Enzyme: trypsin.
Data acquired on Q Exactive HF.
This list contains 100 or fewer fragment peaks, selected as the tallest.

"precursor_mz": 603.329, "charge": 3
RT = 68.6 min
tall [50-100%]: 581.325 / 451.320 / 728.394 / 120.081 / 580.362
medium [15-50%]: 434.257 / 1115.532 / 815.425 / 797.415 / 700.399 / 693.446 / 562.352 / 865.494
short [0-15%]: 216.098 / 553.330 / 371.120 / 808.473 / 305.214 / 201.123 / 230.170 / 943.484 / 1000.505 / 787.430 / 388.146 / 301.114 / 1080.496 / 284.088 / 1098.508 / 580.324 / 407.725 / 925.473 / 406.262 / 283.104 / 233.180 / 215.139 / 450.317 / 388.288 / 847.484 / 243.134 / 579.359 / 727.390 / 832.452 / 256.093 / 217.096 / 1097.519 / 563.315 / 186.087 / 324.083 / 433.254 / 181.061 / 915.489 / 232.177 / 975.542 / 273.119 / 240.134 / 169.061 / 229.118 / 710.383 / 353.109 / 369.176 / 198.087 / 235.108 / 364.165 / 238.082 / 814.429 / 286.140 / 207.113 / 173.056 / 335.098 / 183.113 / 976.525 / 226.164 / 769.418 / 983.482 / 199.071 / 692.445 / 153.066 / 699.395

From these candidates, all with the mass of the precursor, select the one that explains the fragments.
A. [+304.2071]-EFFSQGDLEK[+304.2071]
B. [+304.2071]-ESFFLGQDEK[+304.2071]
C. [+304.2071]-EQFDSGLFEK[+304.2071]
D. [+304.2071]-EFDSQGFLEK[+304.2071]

A.

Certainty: near certain
Labelled peaks:
451.32	y1
226.16	y1 2+
580.36	y2
693.45	y3
808.47	y4
865.49	y5
433.25	y5 2+
434.26	b1
581.33	b2
728.39	b3
815.43	b4
943.48	b5
1000.51	b6
1115.53	b7
562.35	y2-H2O
847.48	y5-H2O
975.54	y6-H2O
976.53	y6-NH3
563.32	b2-H2O
710.38	b3-H2O
797.42	b4-H2O
925.47	b5-H2O
983.48	b6-NH3
1097.52	b7-H2O
1098.51	b7-NH3
406.26	a1
553.33	a2
700.40	a3
787.43	a4
915.49	a5
173.06	int. GD
186.09	int. QG
198.09	int. SQ-H2O
201.12	int. DL-CO
207.11	int. FS-CO
215.14	int. LE-CO
216.10	int. SQ
217.10	int. FS-H2O
229.12	int. DL
235.11	int. FS
243.13	int. LE
273.12	int. SQG
286.14	int. GDL
301.11	int. QGD
388.15	int. SQGD
120.08	imm. F
305.21	whole tag